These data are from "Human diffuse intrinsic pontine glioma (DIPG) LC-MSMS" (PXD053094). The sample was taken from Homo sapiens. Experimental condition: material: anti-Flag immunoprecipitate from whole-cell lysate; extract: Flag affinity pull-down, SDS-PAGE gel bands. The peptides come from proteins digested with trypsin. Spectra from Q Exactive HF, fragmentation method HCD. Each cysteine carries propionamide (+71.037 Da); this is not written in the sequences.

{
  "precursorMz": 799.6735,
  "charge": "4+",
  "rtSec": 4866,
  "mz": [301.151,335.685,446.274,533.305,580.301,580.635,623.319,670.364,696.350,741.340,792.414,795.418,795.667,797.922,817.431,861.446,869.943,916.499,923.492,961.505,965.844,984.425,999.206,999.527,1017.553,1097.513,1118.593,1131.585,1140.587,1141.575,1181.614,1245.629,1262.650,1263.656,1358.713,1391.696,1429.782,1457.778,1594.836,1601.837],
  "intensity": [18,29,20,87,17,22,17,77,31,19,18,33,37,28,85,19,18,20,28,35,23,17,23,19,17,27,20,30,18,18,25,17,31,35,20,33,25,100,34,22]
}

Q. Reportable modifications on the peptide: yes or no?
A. No, none to report.

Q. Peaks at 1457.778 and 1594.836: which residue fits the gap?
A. The residue matching the gap of 137.058 is histidine (H), residue mass 137.059.

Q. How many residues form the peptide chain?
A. 29 residues.

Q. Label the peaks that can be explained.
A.
mz,ion
446.27,y4
533.31,y5 +S
670.36,y6 +H
335.69,y6^2+
817.43,y7 +F
916.50,y8 +V
1017.55,y9 +T
1118.59,y10 +T
1262.65,y12 +GS
1391.70,y13 +E
696.35,y13^2+
1601.84,y15 +PI
869.94,y16^2+ +H
580.30,y16^3+
965.84,y26^3+
301.15,b3 +NSV
1245.63,b11
623.32,b11^2+
1358.71,b12 +L
1457.78,b13 +V
1594.84,b14 +H
797.92,b14^2+
1140.59,b21^2+
1263.66,b23^2+ +VF
792.41,y15-H2O^2+
1131.59,b21-H2O^2+
1181.61,b22-NH3^2+
1429.78,a13
795.42,prec-NH3^4+
580.64,y16^3+ iso1
795.67,prec-NH3^4+ iso1

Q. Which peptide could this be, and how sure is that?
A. NSVQSSERPLFLVHPIEGSTTVFHSLASR - very high

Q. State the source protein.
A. Fatty acid synthase (FASN, P49327), residues 2235 to 2263.